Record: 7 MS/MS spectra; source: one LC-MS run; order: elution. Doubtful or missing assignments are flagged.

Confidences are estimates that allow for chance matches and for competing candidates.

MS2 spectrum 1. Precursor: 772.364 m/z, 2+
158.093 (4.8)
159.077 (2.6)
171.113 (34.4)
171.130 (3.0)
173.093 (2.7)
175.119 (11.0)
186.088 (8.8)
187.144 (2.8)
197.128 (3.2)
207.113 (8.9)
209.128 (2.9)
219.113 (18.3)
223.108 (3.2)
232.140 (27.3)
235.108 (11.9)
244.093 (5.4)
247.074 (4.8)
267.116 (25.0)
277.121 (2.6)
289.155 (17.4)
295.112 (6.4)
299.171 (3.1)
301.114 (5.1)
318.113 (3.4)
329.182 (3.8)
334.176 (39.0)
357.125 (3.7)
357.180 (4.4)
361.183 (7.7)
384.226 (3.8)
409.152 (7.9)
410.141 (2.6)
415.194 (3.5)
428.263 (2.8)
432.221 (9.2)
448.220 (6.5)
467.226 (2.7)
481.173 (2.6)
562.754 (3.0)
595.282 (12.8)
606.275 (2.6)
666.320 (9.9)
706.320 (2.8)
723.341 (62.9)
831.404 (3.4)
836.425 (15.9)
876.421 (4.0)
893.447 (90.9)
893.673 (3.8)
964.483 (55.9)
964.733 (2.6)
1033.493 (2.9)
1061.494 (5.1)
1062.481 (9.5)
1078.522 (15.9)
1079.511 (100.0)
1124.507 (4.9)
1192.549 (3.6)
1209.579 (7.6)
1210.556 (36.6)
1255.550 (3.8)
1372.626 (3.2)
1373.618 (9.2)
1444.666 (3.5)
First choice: VAYMN[+0.9840]AGLGAYAEGR [0.99]
Elemental formula: C67H102N18O22S
Observed mass: 1542.713 Da
Assigned peaks: 158.09 [y1-NH3] | 171.11 [b2] | 175.12 [y1] | 207.11 [int(AY-CO)] | 232.14 [y2] | 235.11 [int(AY)] | 244.09 [int(N[+0.9840]AG)] | 247.07 [int(MN[+0.9840])] | 267.12 [int(YM-CO)] | 295.11 [int(YM)] | 299.17 [int(AGLG)] | 318.11 [int(MN[+0.9840]A)] | 334.18 [b3] | 357.18 [int(N[+0.9840]AGL)] | 361.18 [y3] | 410.14 [int(YMN[+0.9840])] | 415.19 [y4-NH3] | 432.22 [y4] | 481.17 [int(AYMN[+0.9840])] | 595.28 [y5] | 666.32 [y6] | 706.32 [y7-NH3] | 723.34 [y7] | 836.43 [y8] | 876.42 [y9-NH3] | 893.45 [y9] | 964.48 [y10] | 1061.49 [y11-H2O] | 1062.48 [y11-NH3] | 1079.51 [y11] | 1192.55 [y12-H2O] | 1210.56 [y12] | 1373.62 [y13]

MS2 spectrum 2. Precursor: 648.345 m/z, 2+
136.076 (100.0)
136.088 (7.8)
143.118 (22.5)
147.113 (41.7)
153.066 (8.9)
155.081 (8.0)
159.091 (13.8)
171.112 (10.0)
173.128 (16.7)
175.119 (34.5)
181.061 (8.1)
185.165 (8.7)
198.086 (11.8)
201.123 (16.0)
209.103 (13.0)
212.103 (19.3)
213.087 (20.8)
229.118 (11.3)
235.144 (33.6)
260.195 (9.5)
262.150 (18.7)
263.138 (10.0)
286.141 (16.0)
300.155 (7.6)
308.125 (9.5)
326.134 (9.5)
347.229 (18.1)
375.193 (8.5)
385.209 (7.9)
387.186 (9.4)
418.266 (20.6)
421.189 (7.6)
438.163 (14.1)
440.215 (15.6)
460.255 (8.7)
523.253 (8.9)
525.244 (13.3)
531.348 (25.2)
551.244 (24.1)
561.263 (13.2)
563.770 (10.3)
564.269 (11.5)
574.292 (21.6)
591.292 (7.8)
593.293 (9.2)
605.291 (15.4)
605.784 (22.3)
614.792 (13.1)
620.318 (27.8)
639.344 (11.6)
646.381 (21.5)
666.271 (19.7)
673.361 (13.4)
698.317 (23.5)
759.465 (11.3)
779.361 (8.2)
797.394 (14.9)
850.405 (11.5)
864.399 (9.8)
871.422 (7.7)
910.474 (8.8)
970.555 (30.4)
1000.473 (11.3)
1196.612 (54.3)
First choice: VQ[-17.0265]DPNIDLASIK [0.70]; other [0.30]
Observed mass: 1294.675 Da
Assigned peaks: 147.11 [y1] | 260.20 [y2] | 300.16 [int(DLA)] | 308.13 [b3-H2O] | 326.13 [b3] | 347.23 [y3] | 387.19 [int(DLAS)] | 418.27 [y4] | 438.16 [int(Q[-17.0265]DPN)] | 440.22 [int(DPNI)] | 531.35 [y5] | 639.34 [precursor-H2O++] | 646.38 [y6] | 759.47 [y7] | 970.56 [y9] | 1196.61 [y11]

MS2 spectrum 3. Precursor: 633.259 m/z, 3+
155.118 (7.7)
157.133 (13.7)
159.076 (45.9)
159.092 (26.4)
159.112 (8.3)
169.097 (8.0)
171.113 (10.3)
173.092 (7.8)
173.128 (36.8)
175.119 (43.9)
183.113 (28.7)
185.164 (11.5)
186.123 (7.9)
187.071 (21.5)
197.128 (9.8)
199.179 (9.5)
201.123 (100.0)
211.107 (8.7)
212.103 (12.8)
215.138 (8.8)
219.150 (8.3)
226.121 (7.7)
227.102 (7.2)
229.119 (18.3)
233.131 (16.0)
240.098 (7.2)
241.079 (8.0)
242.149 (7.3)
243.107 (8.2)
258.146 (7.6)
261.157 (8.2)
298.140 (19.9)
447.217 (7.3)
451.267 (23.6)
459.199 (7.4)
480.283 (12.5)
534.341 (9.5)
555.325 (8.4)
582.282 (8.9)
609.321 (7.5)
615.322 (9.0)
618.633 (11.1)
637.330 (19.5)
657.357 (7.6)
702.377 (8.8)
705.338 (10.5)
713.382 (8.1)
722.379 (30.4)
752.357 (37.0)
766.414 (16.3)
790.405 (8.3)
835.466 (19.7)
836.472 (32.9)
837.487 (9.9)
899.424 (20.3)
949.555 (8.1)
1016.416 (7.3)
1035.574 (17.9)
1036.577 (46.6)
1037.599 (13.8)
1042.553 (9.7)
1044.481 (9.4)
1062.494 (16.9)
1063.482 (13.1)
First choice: DAGDEEAM[+15.9949]YFDADYIR as its M+1 isotope [0.90]
Elemental formula: C81H113N19O32S
Observed mass: 1896.755 Da (M+1 peak)
Assigned peaks: 159.08 [a2] | 175.12 [y1] | 187.07 [b2] | 451.27 [y3] | 637.33 [y5] | 752.36 [y6] | 899.42 [y7] | 1044.48 [y8-H2O] | 1062.49 [y8]

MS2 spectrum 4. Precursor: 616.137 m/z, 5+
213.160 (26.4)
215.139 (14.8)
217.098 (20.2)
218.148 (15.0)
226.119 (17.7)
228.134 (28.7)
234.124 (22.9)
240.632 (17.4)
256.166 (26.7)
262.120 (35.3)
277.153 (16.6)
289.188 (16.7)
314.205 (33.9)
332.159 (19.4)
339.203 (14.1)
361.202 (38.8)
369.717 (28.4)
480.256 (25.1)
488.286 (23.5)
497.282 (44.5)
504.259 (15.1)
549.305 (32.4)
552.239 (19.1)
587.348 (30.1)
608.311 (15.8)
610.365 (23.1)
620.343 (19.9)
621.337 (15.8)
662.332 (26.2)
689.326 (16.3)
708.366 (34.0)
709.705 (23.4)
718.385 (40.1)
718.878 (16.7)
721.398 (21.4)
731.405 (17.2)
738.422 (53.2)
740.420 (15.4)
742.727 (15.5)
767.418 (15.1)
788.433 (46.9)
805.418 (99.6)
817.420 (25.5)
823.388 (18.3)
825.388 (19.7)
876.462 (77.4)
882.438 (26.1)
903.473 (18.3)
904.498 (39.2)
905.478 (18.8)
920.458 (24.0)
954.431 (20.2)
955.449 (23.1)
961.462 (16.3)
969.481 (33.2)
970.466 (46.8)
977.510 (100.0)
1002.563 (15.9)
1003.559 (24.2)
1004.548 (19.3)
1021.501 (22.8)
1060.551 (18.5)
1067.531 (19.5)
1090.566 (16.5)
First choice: KRPDIQIVGEDLHPLAQVK[+57.0215]DFAPYAAK [0.65]; other [0.35]
Observed mass: 3075.649 Da
Assigned peaks: 218.15 [y2] | 240.63 [b4-NH3++] | 289.19 [y3] | 332.16 [int(APY)] | 361.20 [b6-NH3++] | 369.72 [b6++] | 480.26 [b4-NH3] | 497.28 [b4] | 549.31 [y5] | 610.37 [b5] | 620.34 [y6] | 709.71 [y19+++] | 721.40 [b6-NH3] | 738.42 [b6] | 742.73 [y20+++] | 767.42 [y7] | 788.43 [y14++] | 882.44 [y8] | 904.50 [y16-H2O++] | 977.51 [b26+++] | 1067.53 [y9]

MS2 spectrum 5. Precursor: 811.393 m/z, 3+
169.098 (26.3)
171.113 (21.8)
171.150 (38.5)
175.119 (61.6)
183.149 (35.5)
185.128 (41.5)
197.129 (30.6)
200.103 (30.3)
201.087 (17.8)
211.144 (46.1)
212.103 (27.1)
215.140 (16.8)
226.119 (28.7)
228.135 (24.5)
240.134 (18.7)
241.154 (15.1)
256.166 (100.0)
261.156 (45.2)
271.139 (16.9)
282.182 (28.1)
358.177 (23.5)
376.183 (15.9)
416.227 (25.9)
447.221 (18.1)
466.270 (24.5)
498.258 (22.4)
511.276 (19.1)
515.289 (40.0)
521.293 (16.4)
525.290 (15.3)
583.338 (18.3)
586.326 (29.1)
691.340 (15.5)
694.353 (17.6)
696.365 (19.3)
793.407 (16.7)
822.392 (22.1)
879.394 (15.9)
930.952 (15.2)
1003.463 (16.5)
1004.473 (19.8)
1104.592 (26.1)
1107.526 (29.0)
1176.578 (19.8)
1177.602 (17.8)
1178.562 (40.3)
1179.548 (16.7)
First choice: GVVVAM[+15.9949]TLEEAHAAVDMMLADNK as its M+1 isotope [0.85]; other [0.15]
Elemental formula: C102H171N27O35S3
Observed mass: 2431.157 Da (M+1 peak)
Assigned peaks: 256.17 [b3] | 261.16 [y2] | 358.18 [y3-H2O] | 376.18 [y3] | 447.22 [y4] | 691.34 [y6] | 822.39 [y7] | 1003.46 [y18++] | 1107.53 [y10] | 1178.56 [y11]

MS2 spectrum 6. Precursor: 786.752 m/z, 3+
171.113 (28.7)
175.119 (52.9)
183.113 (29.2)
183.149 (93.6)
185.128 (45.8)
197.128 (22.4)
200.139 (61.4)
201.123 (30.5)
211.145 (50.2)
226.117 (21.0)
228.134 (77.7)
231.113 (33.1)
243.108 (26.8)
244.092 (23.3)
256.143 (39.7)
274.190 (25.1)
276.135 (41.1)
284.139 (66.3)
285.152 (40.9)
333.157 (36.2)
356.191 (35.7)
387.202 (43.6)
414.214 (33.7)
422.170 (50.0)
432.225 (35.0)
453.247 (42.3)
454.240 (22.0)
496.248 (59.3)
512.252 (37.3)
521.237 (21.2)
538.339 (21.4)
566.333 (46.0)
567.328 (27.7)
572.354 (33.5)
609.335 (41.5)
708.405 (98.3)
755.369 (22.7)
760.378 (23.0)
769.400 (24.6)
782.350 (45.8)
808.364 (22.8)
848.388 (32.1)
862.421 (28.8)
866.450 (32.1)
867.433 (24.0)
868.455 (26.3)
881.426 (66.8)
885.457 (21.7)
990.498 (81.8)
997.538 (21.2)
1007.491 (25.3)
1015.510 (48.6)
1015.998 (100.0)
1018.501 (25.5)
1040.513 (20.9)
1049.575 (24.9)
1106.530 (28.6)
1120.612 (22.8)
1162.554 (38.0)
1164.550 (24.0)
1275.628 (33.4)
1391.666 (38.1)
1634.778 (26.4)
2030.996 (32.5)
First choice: NLGFFVTADSLAANNIVLGTYR as its M+2 isotope [0.90]
Elemental formula: C107H166N28O32
Observed mass: 2357.234 Da (M+2 peak)
Assigned peaks: 175.12 [y1] | 200.14 [a2] | 228.13 [b2] | 285.15 [b3] | 414.21 [b4-H2O] | 432.23 [b4] | 496.25 [y4] | 609.34 [y5] | 708.41 [y6] | 1049.58 [y9] | 1120.61 [y10]

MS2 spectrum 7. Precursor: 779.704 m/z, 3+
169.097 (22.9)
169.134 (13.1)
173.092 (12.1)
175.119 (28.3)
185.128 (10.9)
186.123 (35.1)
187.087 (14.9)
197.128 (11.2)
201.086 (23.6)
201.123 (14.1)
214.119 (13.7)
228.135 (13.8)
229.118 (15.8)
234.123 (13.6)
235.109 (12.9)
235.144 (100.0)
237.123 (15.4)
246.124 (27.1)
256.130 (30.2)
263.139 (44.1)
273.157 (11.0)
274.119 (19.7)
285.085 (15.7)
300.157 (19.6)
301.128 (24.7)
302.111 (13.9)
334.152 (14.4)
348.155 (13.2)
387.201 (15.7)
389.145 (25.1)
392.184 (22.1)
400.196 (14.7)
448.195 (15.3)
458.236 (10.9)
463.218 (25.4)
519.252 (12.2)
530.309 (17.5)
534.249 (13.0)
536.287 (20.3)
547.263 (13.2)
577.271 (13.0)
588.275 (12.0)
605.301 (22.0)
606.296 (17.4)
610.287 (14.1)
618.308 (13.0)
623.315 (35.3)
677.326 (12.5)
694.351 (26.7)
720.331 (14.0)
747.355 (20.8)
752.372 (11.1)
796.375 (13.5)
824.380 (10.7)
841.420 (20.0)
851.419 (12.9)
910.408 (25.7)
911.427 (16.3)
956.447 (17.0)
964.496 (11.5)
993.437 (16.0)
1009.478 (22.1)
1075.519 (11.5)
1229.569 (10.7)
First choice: YVEAFWNVVSWDFASK[+57.0215]NFA [0.70]; other [0.30]
Observed mass: 2336.090 Da
Assigned peaks: 173.09 [int(EA-CO)] | 186.12 [int(NV-CO)] | 201.09 [int(EA)] | 201.12 [int(VE-CO)] | 214.12 [int(NV)] | 229.12 [int(VE)] | 235.14 [a2] | 237.12 [y2] | 246.12 [int(SW-CO)] | 263.14 [b2] | 273.16 [int(SK[+57.0215])] | 274.12 [int(SW)] | 300.16 [int(VEA)] | 301.13 [int(WN)] | 302.11 [int(WD)] | 334.15 [int(FW)] | 348.16 [int(EAF)] | 387.20 [int(SK[+57.0215]N)] | 389.15 [int(SWD)] | 392.18 [b3] | 400.20 [int(WNV)] | 448.20 [int(FWN)] | 458.24 [int(ASK[+57.0215]N)] | 463.22 [b4] | 519.25 [y4-NH3] | 536.29 [y4] | 547.26 [int(FWNV)] | 605.30 [y5-H2O] | 610.29 [b5] | 623.32 [y5] | 677.33 [y6-NH3] | 694.35 [y6] | 841.42 [y7] | 910.41 [b7] | 956.45 [y8] | 1009.48 [b8] | 1229.57 [y10]

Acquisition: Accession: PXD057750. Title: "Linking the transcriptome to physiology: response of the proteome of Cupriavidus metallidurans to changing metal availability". Sample: Cupriavidus metallidurans CH34. Sample conditions: medium: Tris-buffered mineral salt medium with sodium gluconate. The digesting enzyme was trypsin. Note that the data were acquired on Orbitrap Exploris 480 with HCD fragmentation.